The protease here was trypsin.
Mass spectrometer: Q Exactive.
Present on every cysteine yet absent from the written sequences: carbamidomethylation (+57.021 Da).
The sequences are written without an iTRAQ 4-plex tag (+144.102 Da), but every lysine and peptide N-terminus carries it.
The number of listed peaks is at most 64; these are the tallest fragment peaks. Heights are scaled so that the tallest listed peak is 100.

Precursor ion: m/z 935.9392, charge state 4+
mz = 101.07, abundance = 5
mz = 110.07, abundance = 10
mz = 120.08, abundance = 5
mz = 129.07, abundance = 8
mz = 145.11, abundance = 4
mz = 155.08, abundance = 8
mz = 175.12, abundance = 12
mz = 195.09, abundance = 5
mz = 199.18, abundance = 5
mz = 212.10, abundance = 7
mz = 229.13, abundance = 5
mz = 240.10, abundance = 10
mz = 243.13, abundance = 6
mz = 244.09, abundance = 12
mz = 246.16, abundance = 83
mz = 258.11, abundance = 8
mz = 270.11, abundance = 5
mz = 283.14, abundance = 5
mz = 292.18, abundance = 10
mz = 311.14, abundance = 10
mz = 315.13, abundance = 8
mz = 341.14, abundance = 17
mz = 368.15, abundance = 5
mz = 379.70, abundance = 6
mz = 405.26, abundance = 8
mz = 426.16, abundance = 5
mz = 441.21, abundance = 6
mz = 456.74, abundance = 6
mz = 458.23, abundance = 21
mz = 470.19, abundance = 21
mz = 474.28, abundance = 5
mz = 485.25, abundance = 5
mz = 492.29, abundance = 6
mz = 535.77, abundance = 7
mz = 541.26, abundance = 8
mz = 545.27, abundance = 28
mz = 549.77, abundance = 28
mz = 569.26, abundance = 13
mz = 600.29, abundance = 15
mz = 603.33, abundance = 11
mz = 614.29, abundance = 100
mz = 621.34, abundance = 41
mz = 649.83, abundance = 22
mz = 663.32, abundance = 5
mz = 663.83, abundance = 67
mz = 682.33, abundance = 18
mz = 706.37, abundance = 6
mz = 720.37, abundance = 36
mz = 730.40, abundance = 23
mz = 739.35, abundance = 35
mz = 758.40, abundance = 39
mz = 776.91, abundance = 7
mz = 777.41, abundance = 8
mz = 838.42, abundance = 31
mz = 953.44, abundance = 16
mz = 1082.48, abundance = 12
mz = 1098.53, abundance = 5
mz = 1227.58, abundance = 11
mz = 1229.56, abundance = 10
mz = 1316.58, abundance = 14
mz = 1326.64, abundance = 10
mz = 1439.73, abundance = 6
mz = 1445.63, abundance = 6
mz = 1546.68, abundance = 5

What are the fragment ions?
mz,ion
614.29,b(10)(2+)
246.16,y(2)
663.83,b(11)(2+)
621.34,b(4)
758.40,b(5)
720.37,b(12)(2+)
739.35,y(7)
838.42,y(8)
549.77,b(9)(2+)
545.27,y(5)
730.40,a(5)
458.23,y(4)
470.19,int PGGEE
682.33,y(6)
341.14,int PGGE
953.44,y(9)
1316.58,y(12)
569.26,int PGGEEV
175.12,y(1)
1082.48,y(10)
244.09,int GGE
1227.58,b(10)
603.33,b(4)-H2O
240.10,int EQ-H2O
1229.56,y(11)
1326.64,b(11)
110.07,imm. H
292.18,b(1)
315.13,int AGAD
155.08,int PG
258.11,int EQ
129.07,int AG
777.41,b(13)(2+)+i
405.26,b(2)
212.10,int PGG
776.91,b(13)(2+)
379.70,b(5)(2+)
456.74,b(7)(2+)
492.29,b(3)
243.13,int LE
441.21,y(4)-NH3
1439.73,b(12)
1445.63,y(13)
120.08,imm. F
474.28,b(3)-H2O
1546.68,y(14)
229.13,y(2)-NH3
1098.53,b(9)
195.09,int GH
485.25,b(8)(2+)
101.07,imm. Q
145.11,cleaved tag

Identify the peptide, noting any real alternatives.
FLSEHPGGEEVLLEQAGADATESFEDVGHSPDAR
Confidence: 99%

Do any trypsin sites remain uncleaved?
It has none.